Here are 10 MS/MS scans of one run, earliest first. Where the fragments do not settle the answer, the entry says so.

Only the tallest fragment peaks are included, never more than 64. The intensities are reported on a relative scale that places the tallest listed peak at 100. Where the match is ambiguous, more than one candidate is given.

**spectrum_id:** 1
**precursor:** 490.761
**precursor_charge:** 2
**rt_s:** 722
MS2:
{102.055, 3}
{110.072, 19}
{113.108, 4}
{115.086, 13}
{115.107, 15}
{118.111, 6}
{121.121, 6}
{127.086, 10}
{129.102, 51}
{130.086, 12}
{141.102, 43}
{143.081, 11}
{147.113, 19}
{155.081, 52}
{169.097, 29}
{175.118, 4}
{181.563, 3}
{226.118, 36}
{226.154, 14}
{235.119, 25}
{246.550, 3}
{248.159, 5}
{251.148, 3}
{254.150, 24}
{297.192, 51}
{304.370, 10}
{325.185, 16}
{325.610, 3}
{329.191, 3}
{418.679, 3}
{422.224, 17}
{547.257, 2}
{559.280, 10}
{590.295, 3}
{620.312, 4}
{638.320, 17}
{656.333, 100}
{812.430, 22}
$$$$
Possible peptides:
1) APGVPHSSTK	secure, 99%
Annotation: 147.113 y(1) +K | 248.159 y(2) +T | 422.224 y(4) +SS | 559.280 y(5) +H | 656.333 y(6) +P | 812.430 y(8) +GV | 169.097 b(2) +AP | 226.118 b(3) +G | 325.185 b(4) +V | 129.102 y(1)-H2O | 130.086 y(1)-NH3 | 638.320 y(6)-H2O | 141.102 a(2) | 297.192 a(4) | 127.086 internal PG-CO | 155.081 internal PG | 235.119 internal PH | 254.150 internal PGV | 110.072 immonium H

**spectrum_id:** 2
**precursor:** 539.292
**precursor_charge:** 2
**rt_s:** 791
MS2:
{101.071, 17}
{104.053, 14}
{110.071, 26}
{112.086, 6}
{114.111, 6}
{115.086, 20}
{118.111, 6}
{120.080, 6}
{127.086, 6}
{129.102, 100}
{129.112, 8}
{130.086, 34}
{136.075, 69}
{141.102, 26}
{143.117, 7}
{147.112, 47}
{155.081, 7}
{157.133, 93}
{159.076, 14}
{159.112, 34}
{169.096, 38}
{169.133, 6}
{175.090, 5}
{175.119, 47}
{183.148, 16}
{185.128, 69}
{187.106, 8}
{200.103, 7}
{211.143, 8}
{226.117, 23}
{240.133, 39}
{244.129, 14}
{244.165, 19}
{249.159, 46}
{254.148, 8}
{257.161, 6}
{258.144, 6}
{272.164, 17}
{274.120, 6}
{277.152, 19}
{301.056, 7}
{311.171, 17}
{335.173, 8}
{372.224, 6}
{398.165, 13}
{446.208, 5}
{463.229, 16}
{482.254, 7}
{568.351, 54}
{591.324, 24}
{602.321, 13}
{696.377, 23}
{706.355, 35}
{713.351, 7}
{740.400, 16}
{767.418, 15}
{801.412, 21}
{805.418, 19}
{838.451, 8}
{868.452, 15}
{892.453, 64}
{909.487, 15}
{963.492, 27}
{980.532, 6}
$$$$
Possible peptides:
1) IASVDKQGMK via the M+1 peak	secure, 99%
Annotation: 147.112 y(1) +K | 335.173 y(3) +GM | 463.229 y(4) +Q | 591.324 y(5) +K | 706.355 y(6) +D | 805.418 y(7) +V | 892.453 y(8) +S | 963.492 y(9) +A | 482.254 y(9)++ | 185.128 b(2) +IA | 272.164 b(3) +S | 129.102 y(1)-H2O | 130.086 y(1)-NH3 | 446.208 y(4)-NH3 | 254.148 b(3)-H2O | 157.133 a(2) | 244.165 a(3) | 240.133 internal ASV-H2O | 258.144 internal ASV | 101.071 immonium Q | 104.053 immonium M

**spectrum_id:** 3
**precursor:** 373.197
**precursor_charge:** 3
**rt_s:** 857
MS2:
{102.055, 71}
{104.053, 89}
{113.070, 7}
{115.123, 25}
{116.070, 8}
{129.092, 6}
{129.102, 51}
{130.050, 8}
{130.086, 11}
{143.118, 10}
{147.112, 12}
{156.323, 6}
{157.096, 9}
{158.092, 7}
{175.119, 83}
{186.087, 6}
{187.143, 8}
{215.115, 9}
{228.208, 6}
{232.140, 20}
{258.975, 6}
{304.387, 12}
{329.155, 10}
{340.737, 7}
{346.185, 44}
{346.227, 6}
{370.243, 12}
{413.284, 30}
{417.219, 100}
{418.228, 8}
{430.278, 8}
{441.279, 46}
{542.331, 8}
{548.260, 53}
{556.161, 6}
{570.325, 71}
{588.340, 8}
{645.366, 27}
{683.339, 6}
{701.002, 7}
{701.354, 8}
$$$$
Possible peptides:
1) K(+14.02)LNAEMANGR	uncertain, 45%
2) KLNAE(+14.02)MANGR	outside chance, 35%
3) other	outside chance, 20%
Positional isomers that this scan does not fully resolve.
Annotation for the first candidate: 175.119 y(1) +R | 232.140 y(2) +G | 346.185 y(3) +N | 417.219 y(4) +A | 548.260 y(5) +M | 370.243 b(3) +K(+14.02)LN | 441.279 b(4) +A | 570.325 b(5) +E | 701.354 b(6) +M | 158.092 y(1)-NH3 | 215.115 y(2)-NH3 | 329.155 y(3)-NH3 | 115.123 a(1) | 228.208 a(2) | 413.284 a(4) | 542.331 a(5) | 186.087 internal NA | 102.055 immonium E | 104.053 immonium M

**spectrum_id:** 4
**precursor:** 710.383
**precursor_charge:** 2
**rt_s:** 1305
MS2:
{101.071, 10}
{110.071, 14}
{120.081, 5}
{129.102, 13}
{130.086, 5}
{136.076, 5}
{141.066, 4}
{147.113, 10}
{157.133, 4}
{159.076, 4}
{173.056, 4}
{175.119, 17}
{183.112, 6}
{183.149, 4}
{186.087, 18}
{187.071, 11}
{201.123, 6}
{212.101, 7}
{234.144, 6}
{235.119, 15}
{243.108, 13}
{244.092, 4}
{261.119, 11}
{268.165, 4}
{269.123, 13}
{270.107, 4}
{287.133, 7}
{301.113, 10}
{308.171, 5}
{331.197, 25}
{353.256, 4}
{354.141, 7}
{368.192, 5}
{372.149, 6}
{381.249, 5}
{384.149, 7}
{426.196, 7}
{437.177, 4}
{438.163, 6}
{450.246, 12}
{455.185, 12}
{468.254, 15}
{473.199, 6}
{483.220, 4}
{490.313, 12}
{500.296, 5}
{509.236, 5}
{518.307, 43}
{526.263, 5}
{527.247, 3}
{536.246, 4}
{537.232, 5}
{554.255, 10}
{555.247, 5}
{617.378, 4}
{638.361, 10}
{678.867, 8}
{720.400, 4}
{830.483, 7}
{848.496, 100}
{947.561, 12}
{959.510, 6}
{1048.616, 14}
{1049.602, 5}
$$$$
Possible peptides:
1) AN(+0.98)GQTVPIGIHPSK	favoured, 75%
2) ANGQ(+0.98)TVPIGIHPSK	outside chance, 20%
Positional isomers that this scan does not fully resolve.
Annotation for the first candidate: 147.113 y(1) +K | 234.144 y(2) +S | 331.197 y(3) +P | 468.254 y(4) +H | 638.361 y(6) +GI | 848.496 y(8) +PI | 947.561 y(9) +V | 1048.616 y(10) +T | 187.071 b(2) +AN(+0.98) | 244.092 b(3) +G | 372.149 b(4) +Q | 473.199 b(5) +T | 129.102 y(1)-H2O | 130.086 y(1)-NH3 | 450.246 y(4)-H2O | 830.483 y(8)-H2O | 354.141 b(4)-H2O | 455.185 b(5)-H2O | 554.255 b(6)-H2O | 159.076 a(2) | 173.056 internal N(+0.98)G | 183.112 internal TV-H2O | 186.087 internal GQ | 201.123 internal TV | 235.119 internal HP | 268.165 internal PIG | 269.123 internal GQT-H2O | 287.133 internal GQT | 301.113 internal N(+0.98)GQ | 308.171 internal GIH | 381.249 internal PIGI | 518.307 internal PIGIH | 101.071 immonium Q | 110.071 immonium H

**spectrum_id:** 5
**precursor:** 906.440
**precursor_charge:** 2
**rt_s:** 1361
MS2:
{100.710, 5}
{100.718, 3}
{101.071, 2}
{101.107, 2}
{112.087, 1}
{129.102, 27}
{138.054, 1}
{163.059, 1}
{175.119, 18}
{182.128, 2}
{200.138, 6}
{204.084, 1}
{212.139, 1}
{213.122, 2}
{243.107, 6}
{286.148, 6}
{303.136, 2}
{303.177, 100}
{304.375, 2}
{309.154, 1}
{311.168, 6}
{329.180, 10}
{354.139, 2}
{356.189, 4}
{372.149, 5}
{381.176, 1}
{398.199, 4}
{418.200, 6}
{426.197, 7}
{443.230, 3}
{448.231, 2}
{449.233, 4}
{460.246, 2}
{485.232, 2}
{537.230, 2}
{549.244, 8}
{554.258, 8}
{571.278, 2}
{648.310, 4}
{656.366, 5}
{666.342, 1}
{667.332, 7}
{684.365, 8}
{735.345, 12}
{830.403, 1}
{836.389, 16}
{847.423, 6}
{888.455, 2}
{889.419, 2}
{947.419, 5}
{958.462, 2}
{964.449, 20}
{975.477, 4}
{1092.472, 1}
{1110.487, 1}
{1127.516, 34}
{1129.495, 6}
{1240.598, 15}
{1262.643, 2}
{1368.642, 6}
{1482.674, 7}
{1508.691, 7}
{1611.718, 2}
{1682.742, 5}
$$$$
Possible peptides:
1) KAENALYQQSIM(+15.99)DQR via the M+1 peak	favoured, 70%
2) other	outside chance, 30%
Annotation: 175.119 y(1) +R | 303.177 y(2) +Q | 418.200 y(3) +D | 1368.642 y(11) | 1482.674 y(12) +N | 1611.718 y(13) +E | 1682.742 y(14) +A | 200.138 b(2) +KA | 329.180 b(3) +E | 443.230 b(4) +N | 1508.691 b(13) | 286.148 y(2)-NH3 | 182.128 b(2)-H2O | 311.168 b(3)-H2O | 426.197 b(4)-NH3 | 101.107 a(1) | 101.071 immonium Q | 112.087 immonium R-NH3

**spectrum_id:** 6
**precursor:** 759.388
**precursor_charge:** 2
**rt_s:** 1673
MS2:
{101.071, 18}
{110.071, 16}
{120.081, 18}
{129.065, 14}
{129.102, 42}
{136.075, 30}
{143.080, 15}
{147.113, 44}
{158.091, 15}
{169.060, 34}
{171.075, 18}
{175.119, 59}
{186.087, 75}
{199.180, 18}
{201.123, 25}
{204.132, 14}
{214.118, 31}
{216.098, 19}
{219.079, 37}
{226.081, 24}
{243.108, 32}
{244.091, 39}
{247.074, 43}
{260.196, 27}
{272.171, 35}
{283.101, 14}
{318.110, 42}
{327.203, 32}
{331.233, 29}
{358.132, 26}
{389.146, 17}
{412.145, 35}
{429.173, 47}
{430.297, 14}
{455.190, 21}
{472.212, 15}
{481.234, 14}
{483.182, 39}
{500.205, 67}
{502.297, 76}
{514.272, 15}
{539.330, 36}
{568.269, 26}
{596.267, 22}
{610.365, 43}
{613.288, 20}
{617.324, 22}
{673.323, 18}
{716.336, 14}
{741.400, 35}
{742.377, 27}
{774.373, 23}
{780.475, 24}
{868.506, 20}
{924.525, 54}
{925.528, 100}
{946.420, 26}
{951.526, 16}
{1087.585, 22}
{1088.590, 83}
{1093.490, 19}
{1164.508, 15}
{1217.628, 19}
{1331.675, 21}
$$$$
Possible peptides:
1) GQNEYGSGIAGPLPR via the M+2 peak	secure, 99%
Annotation: 175.119 y(1) +R | 272.171 y(2) +P | 539.330 y(5) +GPL | 610.365 y(6) +A | 780.475 y(8) +GI | 924.525 y(10) +GS | 1087.585 y(11) +Y | 186.087 b(2) +GQ | 429.173 b(4) +NE | 169.060 b(2)-NH3 | 283.101 b(3)-NH3 | 412.145 b(4)-NH3 | 158.091 a(2) | 101.071 immonium Q | 136.075 immonium Y | 925.528 y(10) 13C | 1088.590 y(11) 13C

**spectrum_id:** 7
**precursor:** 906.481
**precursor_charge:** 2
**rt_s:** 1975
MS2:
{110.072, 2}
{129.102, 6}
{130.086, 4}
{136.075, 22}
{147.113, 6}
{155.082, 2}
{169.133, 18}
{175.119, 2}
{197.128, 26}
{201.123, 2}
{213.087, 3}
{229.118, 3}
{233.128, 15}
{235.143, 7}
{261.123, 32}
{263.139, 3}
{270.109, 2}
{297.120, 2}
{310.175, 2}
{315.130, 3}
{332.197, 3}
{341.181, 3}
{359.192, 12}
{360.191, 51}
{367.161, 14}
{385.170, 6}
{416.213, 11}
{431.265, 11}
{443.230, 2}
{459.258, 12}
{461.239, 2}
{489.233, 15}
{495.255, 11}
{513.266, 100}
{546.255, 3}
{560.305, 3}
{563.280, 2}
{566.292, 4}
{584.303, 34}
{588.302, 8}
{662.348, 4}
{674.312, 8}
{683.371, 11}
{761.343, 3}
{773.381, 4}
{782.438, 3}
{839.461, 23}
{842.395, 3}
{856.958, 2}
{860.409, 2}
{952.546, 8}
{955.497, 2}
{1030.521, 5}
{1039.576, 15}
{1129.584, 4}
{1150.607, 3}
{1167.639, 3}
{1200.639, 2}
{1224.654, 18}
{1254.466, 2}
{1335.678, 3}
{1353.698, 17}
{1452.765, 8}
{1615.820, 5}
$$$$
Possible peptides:
1) VPYVEGQSIGVVAPGPDK	favoured, 75%
2) other	outside chance, 25%
Annotation: 147.113 y(1) +K | 359.192 y(3) +PD | 416.213 y(4) +G | 513.266 y(5) +P | 584.303 y(6) +A | 683.371 y(7) +V | 782.438 y(8) +V | 839.461 y(9) +G | 952.546 y(10) +I | 1039.576 y(11) +S | 1167.639 y(12) +Q | 1224.654 y(13) +G | 1353.698 y(14) +E | 1452.765 y(15) +V | 1615.820 y(16) +Y | 197.128 b(2) +VP | 360.191 b(3) +Y | 459.258 b(4) +V | 588.302 b(5) +E | 773.381 b(7) +GQ | 860.409 b(8) +S | 1030.521 b(10) +IG | 1129.584 b(11) +V | 129.102 y(1)-H2O | 130.086 y(1)-NH3 | 341.181 y(3)-H2O | 495.255 y(5)-H2O | 566.292 y(6)-H2O | 1150.607 y(12)-NH3 | 1335.678 y(14)-H2O | 842.395 b(8)-H2O | 169.133 a(2) | 332.197 a(3) | 431.265 a(4) | 560.305 a(5) | 155.082 internal PG | 201.123 internal SI | 213.087 internal PD | 229.118 internal VE | 233.128 internal PY-CO | 235.143 internal YV-CO | 261.123 internal PY | 263.139 internal YV | 270.109 internal GPD | 297.120 internal EGQ-H2O | 315.130 internal EGQ | 367.161 internal PGPD | 489.233 internal PYVE | 546.255 internal PYVEG | 674.312 internal PYVEGQ | 136.075 immonium Y

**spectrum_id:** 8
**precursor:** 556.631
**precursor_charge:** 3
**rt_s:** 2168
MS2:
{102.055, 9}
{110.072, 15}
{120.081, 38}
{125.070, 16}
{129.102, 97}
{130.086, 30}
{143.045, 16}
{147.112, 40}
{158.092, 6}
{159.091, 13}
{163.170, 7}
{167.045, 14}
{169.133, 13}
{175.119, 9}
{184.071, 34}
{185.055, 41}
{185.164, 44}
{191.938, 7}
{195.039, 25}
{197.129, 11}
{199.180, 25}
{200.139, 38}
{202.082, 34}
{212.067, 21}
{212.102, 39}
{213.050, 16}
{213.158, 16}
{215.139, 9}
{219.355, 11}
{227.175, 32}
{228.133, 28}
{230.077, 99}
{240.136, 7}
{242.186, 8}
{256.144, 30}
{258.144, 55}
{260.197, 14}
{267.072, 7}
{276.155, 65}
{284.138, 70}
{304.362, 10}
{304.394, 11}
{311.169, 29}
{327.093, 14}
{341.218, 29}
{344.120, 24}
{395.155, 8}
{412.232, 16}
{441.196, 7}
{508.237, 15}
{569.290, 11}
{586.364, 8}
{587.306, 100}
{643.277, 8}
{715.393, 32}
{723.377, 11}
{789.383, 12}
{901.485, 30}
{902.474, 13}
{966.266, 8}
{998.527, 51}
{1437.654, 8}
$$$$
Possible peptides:
1) DNNLIVPWKPVDEK via the M+1 peak	secure, 99%
Annotation: 147.112 y(1) +K | 276.155 y(2) +E | 587.306 y(5) +PVD | 715.393 y(6) +K | 901.485 y(7) +W | 998.527 y(8) +P | 230.077 b(2) +DN | 344.120 b(3) +N | 129.102 y(1)-H2O | 130.086 y(1)-NH3 | 258.144 y(2)-H2O | 569.290 y(5)-H2O | 212.067 b(2)-H2O | 213.050 b(2)-NH3 | 327.093 b(3)-NH3 | 202.082 a(2) | 169.133 internal VP-CO | 185.164 internal IV-CO | 197.129 internal VP | 199.180 internal LI-CO | 200.139 internal NL-CO | 213.158 internal IV | 227.175 internal LI | 228.133 internal NL | 256.144 internal PW-CO | 284.138 internal PW | 341.218 internal NLI | 412.232 internal PWK | 441.196 internal PVDE | 723.377 internal PWKPVD | 102.055 immonium E | 159.091 immonium W

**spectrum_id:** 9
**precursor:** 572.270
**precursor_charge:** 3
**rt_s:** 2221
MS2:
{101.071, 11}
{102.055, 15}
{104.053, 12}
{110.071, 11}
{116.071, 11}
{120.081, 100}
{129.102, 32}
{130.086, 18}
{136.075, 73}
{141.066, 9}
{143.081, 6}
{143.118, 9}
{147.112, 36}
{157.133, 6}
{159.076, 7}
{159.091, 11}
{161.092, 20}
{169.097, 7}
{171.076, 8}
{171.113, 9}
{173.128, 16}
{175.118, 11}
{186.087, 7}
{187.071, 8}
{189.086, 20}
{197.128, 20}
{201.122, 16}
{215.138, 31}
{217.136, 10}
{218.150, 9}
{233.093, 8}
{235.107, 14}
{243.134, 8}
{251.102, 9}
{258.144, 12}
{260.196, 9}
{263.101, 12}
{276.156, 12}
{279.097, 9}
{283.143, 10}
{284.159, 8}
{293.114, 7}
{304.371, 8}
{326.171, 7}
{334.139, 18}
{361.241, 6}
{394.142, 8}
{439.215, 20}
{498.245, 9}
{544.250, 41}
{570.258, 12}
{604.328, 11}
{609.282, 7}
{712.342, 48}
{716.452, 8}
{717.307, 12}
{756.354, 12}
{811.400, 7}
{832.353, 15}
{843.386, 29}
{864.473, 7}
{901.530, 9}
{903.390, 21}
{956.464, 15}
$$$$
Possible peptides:
1) KWNDPAVADFMYEK via the M+1 peak	secure, 99%
Annotation: 147.112 y(1) +K | 276.156 y(2) +E | 439.215 y(3) +Y | 570.258 y(4) +M | 832.353 y(6) +DF | 903.390 y(7) +A | 544.250 b(4) | 712.342 b(6) +PA | 129.102 y(1)-H2O | 130.086 y(1)-NH3 | 258.144 y(2)-H2O | 143.118 internal AV-CO | 159.076 internal AD-CO | 169.097 internal PA | 171.113 internal AV | 187.071 internal AD | 235.107 internal DF-CO | 263.101 internal DF | 293.114 internal YE | 334.139 internal ADF | 394.142 internal DFM | 102.055 immonium E | 104.053 immonium M | 120.081 immonium F | 136.075 immonium Y | 159.091 immonium W

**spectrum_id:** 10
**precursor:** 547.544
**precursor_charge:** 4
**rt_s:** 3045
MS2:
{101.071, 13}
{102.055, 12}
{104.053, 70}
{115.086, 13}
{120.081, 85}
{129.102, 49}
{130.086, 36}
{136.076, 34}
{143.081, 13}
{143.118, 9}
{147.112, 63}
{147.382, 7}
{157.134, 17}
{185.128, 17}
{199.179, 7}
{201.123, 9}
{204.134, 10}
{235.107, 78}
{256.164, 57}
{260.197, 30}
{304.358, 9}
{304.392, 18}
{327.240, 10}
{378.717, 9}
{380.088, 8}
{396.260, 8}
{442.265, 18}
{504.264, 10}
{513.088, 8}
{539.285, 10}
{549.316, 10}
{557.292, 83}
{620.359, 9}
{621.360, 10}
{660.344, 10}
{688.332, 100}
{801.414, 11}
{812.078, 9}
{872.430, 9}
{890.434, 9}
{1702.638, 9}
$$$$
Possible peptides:
1) K(+14.02)AIDDMIAALLQEKEDEIK	uncertain, 60%
2) KAID(+14.02)DMIAALLQEKEDEIK	outside chance, 25%
3) other	outside chance, 15%
Positional isomers that this scan does not fully resolve.
Annotation for the first candidate: 147.112 y(1) +K | 260.197 y(2) +I | 504.264 y(4) +DE | 327.240 b(3) +K(+14.02)AI | 442.265 b(4) +D | 557.292 b(5) +D | 688.332 b(6) +M | 801.414 b(7) +I | 129.102 y(1)-H2O | 130.086 y(1)-NH3 | 872.430 y(7)-H2O | 539.285 b(5)-H2O | 115.086 internal AA-CO | 143.081 internal AA | 157.134 internal AI-CO | 185.128 internal AI | 256.164 internal IAA | 101.071 immonium Q | 102.055 immonium E | 104.053 immonium M

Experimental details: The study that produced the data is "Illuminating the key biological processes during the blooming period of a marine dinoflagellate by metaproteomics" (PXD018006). Sample species: Prorocentrum donghaiense. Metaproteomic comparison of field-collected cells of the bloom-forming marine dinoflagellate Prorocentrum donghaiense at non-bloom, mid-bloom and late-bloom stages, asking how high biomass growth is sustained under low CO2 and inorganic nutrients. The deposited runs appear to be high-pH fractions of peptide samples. Experimental condition: material: cells (field phytoplankton); setting: coastal sea, dinoflagellate bloom area; extract: tryptic peptides, high-pH reversed-phase fraction. Digestion protease: trypsin. Recorded with HCD fragmentation (instrument: Q Exactive HF).